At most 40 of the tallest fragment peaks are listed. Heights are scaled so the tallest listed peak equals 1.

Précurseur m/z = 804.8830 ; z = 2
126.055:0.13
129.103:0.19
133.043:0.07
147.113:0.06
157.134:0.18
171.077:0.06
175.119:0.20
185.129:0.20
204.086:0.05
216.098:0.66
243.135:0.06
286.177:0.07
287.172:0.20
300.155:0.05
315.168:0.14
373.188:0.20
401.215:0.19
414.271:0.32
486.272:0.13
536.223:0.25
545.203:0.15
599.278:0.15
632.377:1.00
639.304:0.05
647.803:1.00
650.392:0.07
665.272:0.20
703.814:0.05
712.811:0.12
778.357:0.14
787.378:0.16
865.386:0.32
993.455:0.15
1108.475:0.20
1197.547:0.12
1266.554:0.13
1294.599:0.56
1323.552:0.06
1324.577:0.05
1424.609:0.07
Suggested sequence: SGAVPPSYMDKEEAK
Confidence: 90%
Not ruled out: none
Calculated monoisotopic mass: 1607.7501 Da | Error: +0.8 ppm | Matched intensity: 38% | Bonds covered: 4 of 14
Fragment annotation: y1-H2O 129.103; y1 147.113; b3 216.098; a4 287.172; b4 315.168; y10++ 599.278; y11++ 647.803; y10 1197.547; y11 1294.599

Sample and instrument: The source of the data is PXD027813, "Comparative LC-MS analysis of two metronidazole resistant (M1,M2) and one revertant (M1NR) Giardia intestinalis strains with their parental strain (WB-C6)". Species: Giardia lamblia ATCC 50803. Recorded for this sample: material: trophozoite cells; medium: TYI-S-33; strain: WB-C6; genotype: parental, metronidazole sensitive. The proteins had been digested by trypsin. MS2 spectra: HCD, acquired on Q Exactive Plus.